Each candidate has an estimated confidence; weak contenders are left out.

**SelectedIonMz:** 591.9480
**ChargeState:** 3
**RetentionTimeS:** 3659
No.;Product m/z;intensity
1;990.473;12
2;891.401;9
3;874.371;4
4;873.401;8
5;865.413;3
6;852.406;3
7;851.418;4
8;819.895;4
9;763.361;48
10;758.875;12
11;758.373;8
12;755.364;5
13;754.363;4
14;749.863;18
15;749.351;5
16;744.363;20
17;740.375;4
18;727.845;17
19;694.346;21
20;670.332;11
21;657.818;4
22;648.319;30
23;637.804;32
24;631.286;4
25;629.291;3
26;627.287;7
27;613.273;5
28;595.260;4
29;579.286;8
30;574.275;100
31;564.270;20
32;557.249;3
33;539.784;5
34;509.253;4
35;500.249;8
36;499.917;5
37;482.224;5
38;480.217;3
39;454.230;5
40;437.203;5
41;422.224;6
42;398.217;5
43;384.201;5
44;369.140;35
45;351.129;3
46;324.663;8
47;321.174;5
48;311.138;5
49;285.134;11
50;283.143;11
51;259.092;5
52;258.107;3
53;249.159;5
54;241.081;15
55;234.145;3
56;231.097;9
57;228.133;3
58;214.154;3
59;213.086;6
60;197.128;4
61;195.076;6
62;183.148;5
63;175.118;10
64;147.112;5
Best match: EEQIFHVQDPETSSK
P(correct): 99%
Modified residues: none
Precursor mass error: +0.3 ppm
Cleavages seen: 11 of 14
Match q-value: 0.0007
Neutral mass: 1772.822 Da
Labelled peaks: 147.112 is y(1) | 234.145 is y(2) | 321.174 is y(3) | 422.224 is y(4) | 648.319 is y(6) | 324.663 is y(6)++ | 891.401 is y(8) | 990.473 is y(9) | 564.270 is y(10)++ | 637.804 is y(11)++ | 694.346 is y(12)++ | 758.373 is y(13)++ | 259.092 is b(2) | 873.401 is y(8)-H2O | 874.371 is y(8)-NH3 | 437.203 is y(8)-H2O++ | 749.863 is y(13)-NH3++ | 241.081 is b(2)-H2O | 369.140 is b(3)-H2O | 482.224 is b(4)-H2O | 629.291 is b(5)-H2O | 865.413 is b(7)-H2O | 231.097 is a(2) | 213.086 is internal DP | 228.133 is internal VQ | 258.107 is internal EQ | 285.134 is internal FH | 384.201 is internal FHV | 398.217 is internal IFH | 480.217 is internal HVQD | 758.875 is y(13)++ 13C

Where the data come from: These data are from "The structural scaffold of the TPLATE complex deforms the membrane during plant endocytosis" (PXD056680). The sample was sourced from Arabidopsis thaliana. Purified TPLATE complex crosslinked with DSSO in solution, reduced, alkylated, Trypsin/LysC digested; nanoLC on 50 cm μPAC C18 column, Orbitrap Fusion Lumos data-dependent acquisition with stepped HCD. Protease: trypsin.